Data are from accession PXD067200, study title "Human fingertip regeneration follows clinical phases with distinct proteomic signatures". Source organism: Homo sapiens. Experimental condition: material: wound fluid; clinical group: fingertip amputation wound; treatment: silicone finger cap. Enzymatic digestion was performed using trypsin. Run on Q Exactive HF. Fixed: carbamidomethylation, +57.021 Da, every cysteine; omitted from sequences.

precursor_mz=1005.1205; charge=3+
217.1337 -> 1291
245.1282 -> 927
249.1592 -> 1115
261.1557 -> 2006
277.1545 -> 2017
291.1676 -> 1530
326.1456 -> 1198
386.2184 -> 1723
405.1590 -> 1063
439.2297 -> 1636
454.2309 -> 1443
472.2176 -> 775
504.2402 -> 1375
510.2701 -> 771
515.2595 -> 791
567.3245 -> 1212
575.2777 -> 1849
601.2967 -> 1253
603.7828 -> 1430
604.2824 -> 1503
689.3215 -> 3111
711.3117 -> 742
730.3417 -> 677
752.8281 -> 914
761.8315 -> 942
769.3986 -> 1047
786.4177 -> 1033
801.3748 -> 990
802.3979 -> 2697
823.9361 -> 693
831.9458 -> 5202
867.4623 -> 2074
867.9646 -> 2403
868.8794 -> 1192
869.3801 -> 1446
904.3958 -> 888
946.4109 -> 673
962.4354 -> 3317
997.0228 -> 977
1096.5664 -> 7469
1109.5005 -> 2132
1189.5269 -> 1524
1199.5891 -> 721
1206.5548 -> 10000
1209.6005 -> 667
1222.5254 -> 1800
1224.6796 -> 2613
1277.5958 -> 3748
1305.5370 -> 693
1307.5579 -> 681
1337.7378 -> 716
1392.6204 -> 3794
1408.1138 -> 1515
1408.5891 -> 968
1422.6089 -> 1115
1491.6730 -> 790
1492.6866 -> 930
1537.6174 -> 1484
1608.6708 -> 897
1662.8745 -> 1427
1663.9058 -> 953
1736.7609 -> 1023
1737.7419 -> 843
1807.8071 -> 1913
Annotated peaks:
mz,ion
261.1557,y2
504.2402,y4
575.2777,y5
689.3215,y6
802.3979,y7
962.4354,y8
1109.5005,y9
1206.5548,y10
603.7828,y10^2+
1277.5958,y11
1392.6204,y12
1491.6730,y13
386.2184,b3
515.2595,b4
1307.5579,b10
711.3117,b11^2+
761.8315,b12^2+
1736.7609,b14
868.8794,b14^2+
1807.8071,b15
904.3958,b15^2+
1189.5269,y10-17
752.8281,b12-18^2+
217.1337,PF-28 internal
245.1282,PF internal
405.1590,PFC internal
604.2824,y10^2+ M+1
869.3801,b14^2+ M+1
1492.6866,y13 M+1
Peptide call: AKWETYFDHENTVDAPFCLNANENK (confidence 99%)
PTMs: only the fixed ones
Elemental formula: C133H189N35O44S
Theoretical neutral mass: 3012.3348 Da
Mass error: +1.6 ppm
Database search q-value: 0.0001
Protein match: Serpin B12 (SERPINB12, Q96P63)
Protein positions: 195-219
Organism: Homo sapiens
Measured neutral mass: 3012.340 Da